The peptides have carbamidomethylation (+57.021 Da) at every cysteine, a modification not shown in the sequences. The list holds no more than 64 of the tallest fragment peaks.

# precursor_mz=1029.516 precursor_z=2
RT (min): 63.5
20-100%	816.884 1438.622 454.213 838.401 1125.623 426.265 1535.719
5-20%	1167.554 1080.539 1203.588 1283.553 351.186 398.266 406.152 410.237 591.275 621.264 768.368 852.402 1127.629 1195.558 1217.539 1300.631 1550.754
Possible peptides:
* LAIGAPPGWDLEGYSDIQR (90%)
Molecular formula: C93H140N24O29; Share of listed intensity explained: 47%; Backbone bonds with an ion: 6 of 18; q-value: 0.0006; Precursor neutral mass: 2057.017 Da
Fragment ions:
- 426.265: b5
- 768.368: y13²⁺
- 816.884: y14²⁺
- 838.401: y7
- 852.402: y15²⁺
- 1080.539: y9
- 1195.558: y10
- 1535.719: y13

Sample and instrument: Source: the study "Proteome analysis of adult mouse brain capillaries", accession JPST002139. This sample is of Mus musculus origin. Sample details: time: adult. Proteolysis: trypsin. Spectrometer: TripleTOF 5600.